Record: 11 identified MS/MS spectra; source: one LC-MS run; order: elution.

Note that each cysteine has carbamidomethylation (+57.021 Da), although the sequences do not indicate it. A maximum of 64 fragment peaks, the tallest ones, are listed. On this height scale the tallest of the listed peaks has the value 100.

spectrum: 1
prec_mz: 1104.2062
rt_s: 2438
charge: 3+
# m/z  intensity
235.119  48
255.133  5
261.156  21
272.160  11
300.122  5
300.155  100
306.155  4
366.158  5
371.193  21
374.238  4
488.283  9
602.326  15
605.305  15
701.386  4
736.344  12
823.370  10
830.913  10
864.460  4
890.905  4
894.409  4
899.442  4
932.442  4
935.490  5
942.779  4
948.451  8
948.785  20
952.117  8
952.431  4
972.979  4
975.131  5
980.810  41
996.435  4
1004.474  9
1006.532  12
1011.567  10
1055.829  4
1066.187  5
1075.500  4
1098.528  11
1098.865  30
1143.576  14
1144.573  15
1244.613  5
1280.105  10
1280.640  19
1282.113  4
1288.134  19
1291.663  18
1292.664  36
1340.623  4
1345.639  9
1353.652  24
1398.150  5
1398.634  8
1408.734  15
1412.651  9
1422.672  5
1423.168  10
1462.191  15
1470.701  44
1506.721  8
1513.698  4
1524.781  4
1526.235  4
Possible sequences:
1) DALAPHMSAETLEFHHDKHHAAYVNNLNK (fairly confident, 90%)
Explained intensity: 67%; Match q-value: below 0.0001; Source protein: Superoxide dismutase (sodB, Q1D2Y6); Stretches of unproven order: D1-L3, P5-H6, T11-E13, H16-D17, N28-K29
Peaks accounted for:
- 235.119: internal-PH
- 261.156: y2+
- 272.160: a3+
- 300.155: b3+
- 306.155: internal-APH
- 366.158: internal-PHM
- 371.193: b4+
- 374.238: y3+
- 488.283: y4+
- 602.326: y5+
- 605.305: b6+
- 701.386: y6+
- 736.344: b7+
- 823.370: b8+
- 830.913: y14++
- 864.460: y7+
- 894.409: b9+
- 899.442: y15++
- 935.490: y8+
- 972.979: y16++
- 1006.532: y9+
- 1075.500: b19-H2O++
- 1098.528: precursor-NH3+++
- 1098.865: precursor-NH3+++ isotope
- 1143.576: y10+
- 1144.573: y19++
- 1244.613: y21++
- 1280.640: y11+
- 1288.134: y22++
- 1353.652: y23++
- 1408.734: y12+
- 1462.191: y25-NH3++
- 1470.701: y25++
- 1506.721: y13-NH3+
- 1513.698: b14+

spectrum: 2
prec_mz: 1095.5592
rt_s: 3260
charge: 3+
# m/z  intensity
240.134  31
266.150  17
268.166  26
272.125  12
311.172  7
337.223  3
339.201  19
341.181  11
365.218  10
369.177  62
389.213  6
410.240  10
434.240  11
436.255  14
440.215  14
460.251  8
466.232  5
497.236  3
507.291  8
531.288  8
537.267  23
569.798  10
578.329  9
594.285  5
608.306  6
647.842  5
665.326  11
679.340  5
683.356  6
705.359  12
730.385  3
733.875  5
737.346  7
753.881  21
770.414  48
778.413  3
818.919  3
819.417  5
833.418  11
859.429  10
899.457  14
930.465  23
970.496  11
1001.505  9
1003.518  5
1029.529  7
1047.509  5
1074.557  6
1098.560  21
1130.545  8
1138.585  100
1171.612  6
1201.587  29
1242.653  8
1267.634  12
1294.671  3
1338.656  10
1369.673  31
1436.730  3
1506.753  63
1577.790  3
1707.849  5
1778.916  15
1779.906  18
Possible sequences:
1) EAAPPAPAPQAEAPAPVAAAPAAEPAAEPAAAANAGK (confident, 98%)
Explained intensity: 81%; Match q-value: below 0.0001; Source protein: non-specific serine/threonine protein kinase (MXAN_2680, Q1D8X6); Stretches of unproven order: E1-A3, P7-A8, P9-Q10, P14-A15, P16-A19, P21-A22, P25-A26, P29-A31, N34-K37
Peaks accounted for:
- 240.134: internal-AAP
- 266.150: y6++
- 268.166: internal-APV
- 272.125: b3+
- 311.172: internal-AAAP
- 339.201: internal-APVA
- 341.181: a4+
- 365.218: internal-PAPV
- 369.177: b4+
- 389.213: y4+
- 410.240: internal-PVAAA
- 434.240: internal-PPAPA
- 436.255: internal-PAPVA
- 460.251: y5+
- 466.232: b5+
- 497.236: internal-PQAEA
- 507.291: internal-PAPVAA
- 531.288: y6+
- 537.267: b6+
- 569.798: y13++
- 594.285: internal-PAPQAE
- 705.359: b8+
- 753.881: y17++
- 770.414: y9+
- 899.457: y10+
- 930.465: b10+
- 970.496: y11+
- 1001.505: b11+
- 1130.545: b12+
- 1138.585: y13+
- 1201.587: b13+
- 1267.634: y14+
- 1338.656: y15+
- 1369.673: b15+
- 1506.753: y17+
- 1577.790: y18+
- 1778.916: b20+
- 1779.906: b20+ isotope

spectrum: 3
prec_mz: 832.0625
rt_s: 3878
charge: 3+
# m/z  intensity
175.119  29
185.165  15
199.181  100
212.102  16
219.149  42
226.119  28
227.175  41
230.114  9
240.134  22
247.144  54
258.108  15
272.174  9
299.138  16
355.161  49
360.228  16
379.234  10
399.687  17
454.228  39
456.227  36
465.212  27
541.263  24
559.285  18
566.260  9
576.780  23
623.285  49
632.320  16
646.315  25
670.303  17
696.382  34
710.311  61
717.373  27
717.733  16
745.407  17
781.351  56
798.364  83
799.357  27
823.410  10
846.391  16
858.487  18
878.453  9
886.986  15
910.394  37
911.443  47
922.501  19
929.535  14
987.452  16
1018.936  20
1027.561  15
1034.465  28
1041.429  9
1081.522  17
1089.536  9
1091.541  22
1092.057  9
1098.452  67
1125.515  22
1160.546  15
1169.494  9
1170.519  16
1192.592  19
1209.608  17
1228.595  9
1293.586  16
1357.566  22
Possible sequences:
1) IIPAADVSEQISTAGMEASGTGNM[+15.9949]K (fairly confident, 90%)
Explained intensity: 46%; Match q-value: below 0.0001; Source protein: Alpha-1,4 glucan phosphorylase (glgP, Q1D055); Stretches of unproven order: P3-I11, S12-T13, G22-K25
Peaks accounted for:
- 199.181: a2+
- 212.102: internal-TAG-H2O
- 227.175: b2+
- 230.114: internal-TAG
- 240.134: internal-PAA
- 258.108: internal-AAD
- 355.161: internal-PAAD
- 454.228: internal-PAADV
- 465.212: y4+
- 541.263: internal-PAADVS
- 559.285: y6-CH4SO+
- 566.260: y5+
- 623.285: y6+
- 646.315: y7-CH4SO+
- 710.311: y7+
- 781.351: y8+
- 846.391: y9-CH4SO+
- 878.453: b9-H2O+
- 910.394: y9+
- 1041.429: y10+
- 1098.452: y11+
- 1125.515: y23-H2O++
- 1169.494: y12+
- 1357.566: y14+

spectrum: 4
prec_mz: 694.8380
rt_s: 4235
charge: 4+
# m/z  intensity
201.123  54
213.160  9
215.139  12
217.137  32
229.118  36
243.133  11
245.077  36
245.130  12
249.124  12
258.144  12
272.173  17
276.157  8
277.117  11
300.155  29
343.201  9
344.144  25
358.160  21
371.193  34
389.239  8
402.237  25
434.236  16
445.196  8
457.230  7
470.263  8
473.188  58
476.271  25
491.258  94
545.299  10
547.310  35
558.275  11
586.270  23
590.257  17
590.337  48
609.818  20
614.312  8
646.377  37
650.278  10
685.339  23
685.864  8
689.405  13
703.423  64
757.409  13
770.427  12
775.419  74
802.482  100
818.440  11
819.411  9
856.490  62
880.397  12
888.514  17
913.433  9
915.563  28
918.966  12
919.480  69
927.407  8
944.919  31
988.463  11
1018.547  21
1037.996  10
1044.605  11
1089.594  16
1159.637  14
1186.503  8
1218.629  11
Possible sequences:
1) M[+15.9949]KDQAIVCNIGHFDNEIEVASLEK (fairly confident, 90%)
Explained intensity: 21%; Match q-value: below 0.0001; Source protein: Adenosylhomocysteinase (ahcY, Q1CY84); Stretches of unproven order: M1-A5, I6-N15, E23-K24
Peaks accounted for:
- 258.144: y2-H2O+
- 276.157: y2+
- 300.155: internal-EVA
- 389.239: y3+
- 476.271: y4+
- 547.310: y5+
- 590.257: b5+
- 646.377: y6+
- 685.339: b6-H2O+
- 757.409: y7-H2O+
- 775.419: y7+
- 880.397: b15++
- 944.919: b16++

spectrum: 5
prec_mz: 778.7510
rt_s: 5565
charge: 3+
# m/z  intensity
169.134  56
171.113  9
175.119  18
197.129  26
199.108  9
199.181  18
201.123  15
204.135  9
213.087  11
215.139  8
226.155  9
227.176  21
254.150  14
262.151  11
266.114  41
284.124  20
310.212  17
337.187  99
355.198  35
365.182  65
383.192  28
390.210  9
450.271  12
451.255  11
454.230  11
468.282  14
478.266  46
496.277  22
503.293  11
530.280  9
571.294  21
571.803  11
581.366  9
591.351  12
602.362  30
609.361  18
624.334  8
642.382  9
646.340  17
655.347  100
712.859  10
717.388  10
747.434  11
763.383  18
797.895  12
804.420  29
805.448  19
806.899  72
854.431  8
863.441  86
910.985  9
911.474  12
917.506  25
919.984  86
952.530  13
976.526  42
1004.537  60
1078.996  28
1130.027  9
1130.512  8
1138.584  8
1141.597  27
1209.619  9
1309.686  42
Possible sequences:
1) EGPVLLISTDPAHSLSDVLQSR (confident, 99%)
Explained intensity: 78%; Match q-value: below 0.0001; Source protein: arsenite-transporting ATPase (MXAN_4041, Q1D553); Stretches of unproven order: E1-P3, P11-A12
Peaks accounted for:
- 169.134: internal-PV-CO
- 175.119: y1+
- 197.129: internal-PV
- 199.181: internal-LL-CO
- 201.123: internal-IS
- 213.087: internal-DP
- 227.176: internal-LL
- 254.150: internal-GPV
- 262.151: y2+
- 266.114: b3-H2O+
- 284.124: b3+
- 310.212: internal-PVL
- 355.198: a4+
- 365.182: b4-H2O+
- 383.192: b4+
- 390.210: y3+
- 468.282: a5+
- 478.266: b5-H2O+
- 496.277: b5+
- 503.293: y4+
- 581.366: a6+
- 591.351: b6-H2O+
- 602.362: y5+
- 609.361: b6+
- 646.340: y12-H2O++
- 655.347: y12++
- 712.859: y13++
- 717.388: y6+
- 763.383: y14++
- 797.895: y15-H2O++
- 804.420: y7+
- 806.899: y15++
- 854.431: y16-H2O++
- 863.441: y16++
- 910.985: y17-H2O++
- 911.474: y17-NH3++
- 917.506: y8+
- 919.984: y17++
- 976.526: y18++
- 1004.537: y9+
- 1141.597: y10+
- 1309.686: y12+

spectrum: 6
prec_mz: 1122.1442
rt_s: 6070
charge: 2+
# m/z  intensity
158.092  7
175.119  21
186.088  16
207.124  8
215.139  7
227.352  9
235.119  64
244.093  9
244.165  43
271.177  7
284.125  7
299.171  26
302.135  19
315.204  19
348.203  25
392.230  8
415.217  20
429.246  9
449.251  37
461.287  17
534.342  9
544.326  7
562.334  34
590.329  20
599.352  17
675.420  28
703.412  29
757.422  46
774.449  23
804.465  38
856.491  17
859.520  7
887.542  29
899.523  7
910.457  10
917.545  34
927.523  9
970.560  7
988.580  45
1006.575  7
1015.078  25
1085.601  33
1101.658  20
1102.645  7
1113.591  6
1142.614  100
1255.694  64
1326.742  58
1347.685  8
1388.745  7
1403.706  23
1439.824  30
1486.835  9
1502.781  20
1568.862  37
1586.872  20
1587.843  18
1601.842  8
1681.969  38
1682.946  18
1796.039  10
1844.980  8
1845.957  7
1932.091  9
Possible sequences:
1) TLPHLLELALGGTAVGTGLNAPK (confident, 99%)
Explained intensity: 76%; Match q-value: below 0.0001; Source protein: Fumarate hydratase class II (fumC, P95331); Stretches of unproven order: T1-L2, G12-T13, G16-T17, G18-L19, P22-K23
Peaks accounted for:
- 158.092: internal-NA-CO
- 186.088: internal-NA
- 207.124: internal-PH-CO
- 215.139: b2+
- 235.119: internal-PH
- 244.165: y2+
- 299.171: internal-LNA
- 315.204: y3+
- 348.203: internal-LPH
- 429.246: y4+
- 449.251: b4+
- 461.287: internal-LPHL
- 534.342: a5+
- 544.326: b5-H2O+
- 562.334: b5+
- 590.329: internal-PHLLE
- 599.352: y6+
- 675.420: b6+
- 703.412: internal-PHLLEL
- 757.422: y8+
- 804.465: b7+
- 856.491: y9+
- 899.523: b8-H2O+
- 917.545: b8+
- 927.523: y10+
- 970.560: b9-H2O+
- 988.580: b9+
- 1006.575: y21-NH3++
- 1015.078: y21++
- 1085.601: y12+
- 1101.658: b10+
- 1142.614: y13+
- 1255.694: y14+
- 1326.742: y15+
- 1439.824: y16+
- 1568.862: y17+
- 1681.969: y18+
- 1932.091: y20+

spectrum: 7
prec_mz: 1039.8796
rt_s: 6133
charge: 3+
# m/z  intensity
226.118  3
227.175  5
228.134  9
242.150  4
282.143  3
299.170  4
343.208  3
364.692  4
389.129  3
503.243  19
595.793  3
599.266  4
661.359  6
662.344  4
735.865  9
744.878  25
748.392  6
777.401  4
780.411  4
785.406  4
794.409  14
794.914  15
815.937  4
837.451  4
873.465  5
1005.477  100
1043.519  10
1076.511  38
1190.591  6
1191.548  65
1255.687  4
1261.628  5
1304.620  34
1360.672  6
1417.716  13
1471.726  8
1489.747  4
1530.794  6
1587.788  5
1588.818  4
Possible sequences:
1) QVAFPHPLPLSDADVLLIDAPCSGTGSLAR (fairly confident, 90%)
Explained intensity: 84%; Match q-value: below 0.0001; Source protein: Methyltransferase, RsmB/NOP family (MXAN_3739, Q1D600); Stretches of unproven order: Q1-V2, F4-P7, L8-D14, P21-C22, G24-R30
Peaks accounted for:
- 227.175: internal-LL
- 228.134: b2+
- 282.143: b3-NH3+
- 299.170: b3+
- 389.129: internal-SDAD
- 503.243: y10++
- 599.266: internal-PLSDAD
- 661.359: y7+
- 662.344: b6-H2O+
- 735.865: b14-H2O++
- 744.878: b14++
- 748.392: y8+
- 777.401: b7+
- 785.406: b15-H2O++
- 794.409: b15++
- 794.914: b15++ isotope
- 873.465: b8-NH3+
- 1005.477: y10+
- 1076.511: y11+
- 1191.548: y12+
- 1304.620: y13+
- 1417.716: y14+
- 1471.726: b14-NH3+
- 1530.794: y15+

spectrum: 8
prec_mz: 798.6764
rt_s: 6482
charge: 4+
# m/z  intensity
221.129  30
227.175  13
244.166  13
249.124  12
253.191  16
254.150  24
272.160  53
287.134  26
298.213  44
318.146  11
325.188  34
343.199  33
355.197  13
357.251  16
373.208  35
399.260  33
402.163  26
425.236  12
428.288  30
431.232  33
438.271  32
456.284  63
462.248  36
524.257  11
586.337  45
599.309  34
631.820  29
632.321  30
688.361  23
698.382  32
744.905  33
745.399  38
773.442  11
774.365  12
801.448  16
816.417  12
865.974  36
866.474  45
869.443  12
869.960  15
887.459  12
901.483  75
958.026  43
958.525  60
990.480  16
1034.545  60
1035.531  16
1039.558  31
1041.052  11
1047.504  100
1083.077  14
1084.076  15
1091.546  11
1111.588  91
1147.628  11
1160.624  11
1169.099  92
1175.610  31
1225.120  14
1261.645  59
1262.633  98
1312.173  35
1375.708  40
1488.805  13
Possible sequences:
1) ALITGITGQDGSYLAELLLSKGYEVHGMVR (confident, 99%)
Explained intensity: 74%; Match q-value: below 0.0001; Source protein: GDP-mannose 4,6-dehydratase (gmd, Q1D1J6); Stretches of unproven order: A1-I3, G8-Q9, Y23-E24, G27-R30
Peaks accounted for:
- 227.175: internal-LI
- 254.150: internal-ITG-H2O
- 272.160: internal-ITG
- 287.134: internal-TGQ
- 298.213: b3+
- 373.208: internal-TGIT
- 399.260: b4+
- 402.163: internal-TGQD
- 428.288: a5+
- 438.271: b5-H2O+
- 456.284: b5+
- 462.248: y4+
- 524.257: y9++
- 599.309: y5+
- 631.820: y11++
- 632.321: y11++ isotope
- 688.361: y12++
- 698.382: y6+
- 744.905: y13++
- 801.448: y14++
- 865.974: y15++
- 866.474: y15++ isotope
- 901.483: y16++
- 958.026: y17++
- 958.525: y17++ isotope
- 990.480: y8+
- 1039.558: y18++
- 1047.504: y9+
- 1083.077: y19++
- 1111.588: y20++
- 1169.099: y21++
- 1175.610: y10+
- 1261.645: y23++
- 1262.633: y11+
- 1312.173: y24++
- 1375.708: y12+
- 1488.805: y13+

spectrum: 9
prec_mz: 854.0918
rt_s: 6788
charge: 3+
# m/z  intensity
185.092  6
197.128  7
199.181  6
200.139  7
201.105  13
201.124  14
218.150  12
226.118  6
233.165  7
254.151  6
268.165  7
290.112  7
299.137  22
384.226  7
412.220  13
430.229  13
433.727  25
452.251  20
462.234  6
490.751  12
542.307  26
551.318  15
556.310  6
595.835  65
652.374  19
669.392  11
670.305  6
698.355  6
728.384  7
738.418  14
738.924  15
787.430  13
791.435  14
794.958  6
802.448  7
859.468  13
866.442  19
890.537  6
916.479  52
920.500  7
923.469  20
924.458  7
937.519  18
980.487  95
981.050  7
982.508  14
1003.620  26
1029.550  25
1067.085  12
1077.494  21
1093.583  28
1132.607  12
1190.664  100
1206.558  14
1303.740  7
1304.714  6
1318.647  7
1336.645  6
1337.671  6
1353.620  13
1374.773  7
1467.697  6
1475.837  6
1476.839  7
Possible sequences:
1) LGANSLLSCIYSGMIGGPAM[+15.9949]VSFAK (confident, 99%)
Explained intensity: 39%; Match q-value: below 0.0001; Source protein: succinate dehydrogenase (sdhA, Q1D6J1); Stretches of unproven order: L1-L6, S8-I10, Y11-G13, P18-A19, S22-F23, A24-K25
Peaks accounted for:
- 200.139: y2-H2O+
- 201.124: y2-NH3+
- 218.150: y2+
- 226.118: internal-GPA
- 433.727: y8++
- 452.251: y4+
- 462.234: y9++
- 490.751: y10++
- 551.318: y5+
- 556.310: b6+
- 652.374: b7-NH3+
- 669.392: b7+
- 698.355: y6+
- 738.418: b8-H2O+
- 802.448: y8-CH4SO+
- 859.468: y9-CH4SO+
- 866.442: y8+
- 923.469: y9+
- 980.487: y10+
- 1029.550: b10+
- 1093.583: y11+
- 1318.647: b13-H2O+
- 1336.645: b13+
- 1467.697: b14+

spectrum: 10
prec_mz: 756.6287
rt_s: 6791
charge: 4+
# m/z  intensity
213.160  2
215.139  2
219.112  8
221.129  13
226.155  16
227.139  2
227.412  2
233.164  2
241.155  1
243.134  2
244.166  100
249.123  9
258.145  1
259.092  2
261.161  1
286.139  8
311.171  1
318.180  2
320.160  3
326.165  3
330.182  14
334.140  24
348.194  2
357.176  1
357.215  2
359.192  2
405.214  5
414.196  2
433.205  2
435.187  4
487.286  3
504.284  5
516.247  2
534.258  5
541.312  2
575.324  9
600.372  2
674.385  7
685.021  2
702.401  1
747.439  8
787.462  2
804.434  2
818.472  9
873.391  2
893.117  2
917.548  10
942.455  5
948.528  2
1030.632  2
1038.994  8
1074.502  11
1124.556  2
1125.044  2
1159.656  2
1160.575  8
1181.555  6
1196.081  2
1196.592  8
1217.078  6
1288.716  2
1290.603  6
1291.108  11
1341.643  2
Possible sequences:
1) VTFADVAGADECKEELEEIVAFLKDPK (confident, 99%)
Explained intensity: 72%; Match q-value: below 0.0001; Source protein: ATP-dependent zinc metalloprotease FtsH (ftsH, Q1D491); Stretches of unproven order: V1-F3, A4-D5, G8-L16, P26-K27
Peaks accounted for:
- 213.160: internal-IV
- 215.139: internal-EL-CO
- 219.112: internal-FA
- 221.129: internal-TF-CO
- 226.155: y2-H2O+
- 227.139: y2-NH3+
- 233.164: internal-FL-CO
- 243.134: internal-EL
- 244.166: y2+
- 249.123: internal-TF
- 258.145: internal-KE
- 259.092: internal-EE
- 261.161: internal-FL
- 286.139: internal-ADV
- 318.180: internal-VAF
- 320.160: internal-TFA
- 330.182: b3-H2O+
- 334.140: internal-FAD
- 348.194: b3+
- 357.176: internal-ADVA
- 357.215: internal-LKD
- 359.192: y3+
- 433.205: internal-FADV
- 435.187: internal-TFAD
- 487.286: y4+
- 504.284: internal-FLKD
- 516.247: b5-H2O+
- 534.258: b5+
- 600.372: y5+
- 747.439: y6+
- 818.472: y7+
- 917.548: y8+
- 1030.632: y9+
- 1159.656: y10+
- 1160.575: y20++
- 1196.081: y21++
- 1288.716: y11+

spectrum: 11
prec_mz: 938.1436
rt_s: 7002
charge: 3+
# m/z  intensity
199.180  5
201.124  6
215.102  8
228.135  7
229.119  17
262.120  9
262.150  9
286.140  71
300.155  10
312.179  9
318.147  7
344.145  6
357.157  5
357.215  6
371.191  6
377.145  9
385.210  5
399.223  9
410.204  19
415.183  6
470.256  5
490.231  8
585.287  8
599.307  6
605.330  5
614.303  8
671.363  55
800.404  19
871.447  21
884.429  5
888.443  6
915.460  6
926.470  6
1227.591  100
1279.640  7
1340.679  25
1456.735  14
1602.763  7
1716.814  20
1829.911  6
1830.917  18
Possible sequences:
1) GIDVEALDAVINFDLPMQAEPYVHR (fairly confident, 90%)
Explained intensity: 82%; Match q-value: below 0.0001; Source protein: ATP-independent RNA helicase DbpA (dbpA, Q1CXY8); Stretches of unproven order: G1-D3, E5-A6, L7-A9, F13-D14, P16-Q18, P21-V23, H24-R25
Peaks accounted for:
- 201.124: internal-ID-CO
- 215.102: internal-DV
- 228.135: internal-IN
- 229.119: internal-ID
- 262.120: internal-NF
- 286.140: b3+
- 300.155: internal-VEA
- 312.179: y2+
- 344.145: internal-DVE
- 357.157: internal-PMQ
- 357.215: a4+
- 371.191: internal-ALDA
- 377.145: internal-NFD
- 385.210: b4+
- 399.223: internal-LDAV
- 415.183: internal-DVEA
- 490.231: internal-INFD
- 585.287: b6+
- 614.303: y10++
- 671.363: y5+
- 800.404: y6+
- 871.447: y7+
- 884.429: b9+
- 915.460: y15++
- 1227.591: y10+
- 1340.679: y11+
- 1602.763: y13+
- 1716.814: y14+
- 1829.911: y15+

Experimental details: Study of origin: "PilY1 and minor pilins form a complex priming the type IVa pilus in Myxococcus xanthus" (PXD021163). organism=Myxococcus xanthus DK 1622. The study asks how PilY1 and four minor pilins contribute to type IVa pilus extension in Myxococcus xanthus. Label-free proteomics was used on whole-cell extracts of cells grown on CTT agar and on pull-downs of tagged PilY1.3 or PilW3 against tagged GFP controls, to find interaction partners within the pilus machine. Conditions of this sample: strain: DK1622 derivative. The protease here was trypsin. Measurements were performed with Q Exactive as the instrument.